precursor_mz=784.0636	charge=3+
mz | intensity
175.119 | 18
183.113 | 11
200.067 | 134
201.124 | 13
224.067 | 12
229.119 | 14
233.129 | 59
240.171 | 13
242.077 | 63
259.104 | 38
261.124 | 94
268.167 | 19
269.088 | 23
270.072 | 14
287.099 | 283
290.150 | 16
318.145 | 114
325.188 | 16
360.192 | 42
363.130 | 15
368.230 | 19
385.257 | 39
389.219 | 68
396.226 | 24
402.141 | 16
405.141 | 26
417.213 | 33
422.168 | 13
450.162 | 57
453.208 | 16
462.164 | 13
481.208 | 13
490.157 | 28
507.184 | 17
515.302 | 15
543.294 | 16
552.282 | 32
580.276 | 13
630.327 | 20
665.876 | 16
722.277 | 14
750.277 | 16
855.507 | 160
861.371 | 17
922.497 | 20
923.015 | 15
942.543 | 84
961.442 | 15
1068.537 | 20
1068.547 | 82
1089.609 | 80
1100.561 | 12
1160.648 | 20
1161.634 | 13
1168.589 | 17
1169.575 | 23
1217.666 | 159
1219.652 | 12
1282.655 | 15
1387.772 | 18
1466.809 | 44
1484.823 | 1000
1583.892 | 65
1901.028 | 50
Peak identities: 175.119 is y1, 233.129 is internal PY-CO, 259.104 is a2, 261.124 is internal PY, 268.167 is internal PGI, 269.088 is b2-H2O, 270.072 is b2-NH3, 287.099 is b2, 318.145 is internal YGP, 325.188 is internal PGIG, 360.192 is internal PYV, 368.230 is y3-NH3, 385.257 is y3, 389.219 is internal IGAF, 396.226 is internal PGIGA, 417.213 is internal GPYV, 422.168 is a3, 450.162 is b3, 481.208 is internal YGPY, 490.157 is b4-NH3, 507.184 is b4, 543.294 is internal PGIGAF, 665.876 is y13++, 750.277 is b6-NH3, 855.507 is y8, 942.543 is y9, 1089.609 is y10, 1160.648 is y11, 1217.666 is y12, 1387.772 is y14, 1466.809 is y15-H2O, 1484.823 is y15, 1583.892 is y16, 1901.028 is y19
Peptide call: (+57.02)-DNYGPYVPGIGAFSPSTGKPIR
Estimated confidence: 55%
Also possible: D(+57.02)NYGPYVPGIGAFSPSTGKPIR (10%)

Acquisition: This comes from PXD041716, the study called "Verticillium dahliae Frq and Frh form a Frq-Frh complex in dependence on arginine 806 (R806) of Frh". The sample was taken from Verticillium dahliae JR2. Sample conditions: strain: JR2; material: mycelium; medium: simulated xylem medium; time: 2 days; extract: GFP pull-down eluate. For digestion, trypsin was used. Instrument | Q Exactive HF. Fragment m/z values are singly charged equivalents where a charge could be assigned, and as recorded otherwise.